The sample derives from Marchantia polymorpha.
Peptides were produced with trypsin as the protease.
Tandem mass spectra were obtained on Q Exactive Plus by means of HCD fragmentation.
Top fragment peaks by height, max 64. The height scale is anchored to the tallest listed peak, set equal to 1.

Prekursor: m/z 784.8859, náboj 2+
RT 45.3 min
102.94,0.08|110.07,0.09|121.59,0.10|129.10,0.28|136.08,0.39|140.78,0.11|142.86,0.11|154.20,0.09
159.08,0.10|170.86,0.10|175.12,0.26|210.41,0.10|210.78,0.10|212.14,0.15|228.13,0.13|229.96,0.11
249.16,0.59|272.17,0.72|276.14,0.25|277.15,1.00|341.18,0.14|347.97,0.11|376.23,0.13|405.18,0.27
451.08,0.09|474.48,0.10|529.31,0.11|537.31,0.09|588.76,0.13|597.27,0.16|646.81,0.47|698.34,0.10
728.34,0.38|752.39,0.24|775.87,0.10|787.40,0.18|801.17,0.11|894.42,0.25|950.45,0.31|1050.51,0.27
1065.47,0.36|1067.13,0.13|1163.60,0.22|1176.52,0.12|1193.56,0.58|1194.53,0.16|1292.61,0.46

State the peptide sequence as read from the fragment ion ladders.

The neutral mass of the precursor (m/z 784.8859, 2+) is 1567.757 Da.

y-ion series, C-terminus onward, starting at 19.018 (water plus a proton):
y1 175.12: +156.10 = R
y2 272.17: +97.05 = P
y4 529.31: +257.14 = a gap that fits E + K, or R + T (order open)
y6 787.40: +258.09 = possibly E + E
y7 950.45: +163.05 = Y
y8 1065.47: +115.02 = D
y10 1292.61: +227.14 = a gap that fits A + R, or L/I + N, or Q + V (order open)
From the last y ion to the whole peptide (MH+): 276.15 = a gap that fits L/I + Y (order open)

b ladder as read from the N-terminus, with a proton (1.007) as the base:
b2 277.15: +276.14 = a gap that fits L/I + Y (order open)
b3 376.23: +99.08 = V

The complement of y 1065.47 lies 128.07 from b 376.23: Q

Result: [276.14 Da]VQDY[258.09 Da][257.14 Da]PR, incomplete where a mass is shown.

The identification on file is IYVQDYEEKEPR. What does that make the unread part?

The gap of 276.14 is IY, calculated 276.147.
The gap of 258.09 is EE, calculated 258.085.
The gap of 257.14 is KE, calculated 257.138.
The peptide's calculated mass is 1567.752 Da.

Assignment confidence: firm, 99%
Assignments: imm. Y = 136.08 | y1 = 175.12 | VQ internal = 228.13 | a2 = 249.16 | y2 = 272.17 | b2 = 277.15 | b3 = 376.23 | y4 = 529.31 | y9-NH3²⁺ = 588.76 | y9²⁺ = 597.27 | y10²⁺ = 646.81 | y11²⁺ = 728.34 | prec-H2O²⁺ = 775.87 | y6 = 787.40 | y7 = 950.45 | y8 = 1065.47 | y9-NH3 = 1176.52 | y9 = 1193.56 | y10 = 1292.61